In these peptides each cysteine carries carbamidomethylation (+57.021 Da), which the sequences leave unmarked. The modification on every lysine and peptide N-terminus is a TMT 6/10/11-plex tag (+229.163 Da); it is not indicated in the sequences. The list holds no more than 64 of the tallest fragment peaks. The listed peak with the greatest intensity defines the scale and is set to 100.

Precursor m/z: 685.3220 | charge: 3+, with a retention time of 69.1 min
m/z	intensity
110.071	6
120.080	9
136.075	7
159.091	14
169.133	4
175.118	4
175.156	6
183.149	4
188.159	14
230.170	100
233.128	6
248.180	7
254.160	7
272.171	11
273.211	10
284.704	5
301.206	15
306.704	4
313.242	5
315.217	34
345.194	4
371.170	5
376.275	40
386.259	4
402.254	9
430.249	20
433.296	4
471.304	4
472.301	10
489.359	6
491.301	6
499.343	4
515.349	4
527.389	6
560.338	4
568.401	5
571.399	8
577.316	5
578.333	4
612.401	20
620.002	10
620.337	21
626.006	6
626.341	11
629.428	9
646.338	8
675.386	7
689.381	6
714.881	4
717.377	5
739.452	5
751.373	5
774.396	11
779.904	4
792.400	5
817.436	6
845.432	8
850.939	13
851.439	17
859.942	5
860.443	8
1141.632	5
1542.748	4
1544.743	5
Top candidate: AEFS(ph)AGAWS(ph)EPRK - near certain, 99%
Elemental formula: C80[13C]8H136N20[15N]2O30P2
Monoisotopic mass: 2052.9477 Da
Mass error: -1.7 ppm
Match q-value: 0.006
Protein: ADP-ribosylation factor-like protein 6-interacting protein 6 (ARL6IP6, Q8N6S5)
Protein positions: 57-69
Taxon: Homo sapiens
Measured neutral mass: 2052.944 Da
What each peak is:
230.17: whole tag
376.28: y1
315.22: y3^2
612.40: y3-17
430.25: b2
301.21: b1
159.09: imm. W
774.40: b6-98
273.21: a1
629.43: y3
120.08: imm. F
402.25: a2
845.43: b7-98
646.34: b4-98
577.32: b3
717.38: b5-98
1141.63: y8-98
515.35: y2-17
306.70: y3-17^2

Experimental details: Sample origin: Homo sapiens. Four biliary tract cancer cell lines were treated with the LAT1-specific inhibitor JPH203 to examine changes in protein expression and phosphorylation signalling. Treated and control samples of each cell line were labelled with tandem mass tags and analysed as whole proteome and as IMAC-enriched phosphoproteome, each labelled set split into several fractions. Conditions of this sample: strain: KKU-100; material: biliary tract cancer cells; extract: IMAC phosphopeptide enrichment. Protease: trypsin. MS used: Q Exactive.